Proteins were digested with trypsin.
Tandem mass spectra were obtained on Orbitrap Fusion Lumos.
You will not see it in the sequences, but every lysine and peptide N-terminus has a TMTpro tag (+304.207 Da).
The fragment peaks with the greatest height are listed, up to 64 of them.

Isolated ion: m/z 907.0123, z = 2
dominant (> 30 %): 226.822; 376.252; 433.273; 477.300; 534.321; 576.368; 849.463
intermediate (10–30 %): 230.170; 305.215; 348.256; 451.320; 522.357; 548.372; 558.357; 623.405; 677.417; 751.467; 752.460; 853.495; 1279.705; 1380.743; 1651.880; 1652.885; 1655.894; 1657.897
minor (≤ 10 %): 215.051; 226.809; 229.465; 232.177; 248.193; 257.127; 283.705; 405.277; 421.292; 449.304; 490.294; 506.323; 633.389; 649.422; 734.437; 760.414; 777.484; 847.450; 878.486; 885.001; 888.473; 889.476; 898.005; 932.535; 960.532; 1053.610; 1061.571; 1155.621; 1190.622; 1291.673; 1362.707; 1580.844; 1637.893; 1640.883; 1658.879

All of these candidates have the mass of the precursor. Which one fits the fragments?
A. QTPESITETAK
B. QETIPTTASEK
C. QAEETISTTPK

A; QTPESITETAK.

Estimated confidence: secure
Marked peaks:
| m/z | ion |
|---|---|
| 451.32 | y1+ |
| 522.36 | y2+ |
| 623.41 | y3+ |
| 853.50 | y5+ |
| 1053.61 | y7+ |
| 1279.71 | y9+ |
| 1380.74 | y10+ |
| 433.27 | b1+ |
| 534.32 | b2+ |
| 760.41 | b4+ |
| 847.45 | b5+ |
| 960.53 | b6+ |
| 1061.57 | b7+ |
| 1190.62 | b8+ |
| 1291.67 | b9+ |
| 1362.71 | b10+ |
| 734.44 | y4-H2O+ |
| 405.28 | a1+ |
| 506.32 | a2+ |
| 932.54 | a6+ |
| 898.01 | prec-H2O++ |
| 305.22 | tag ion |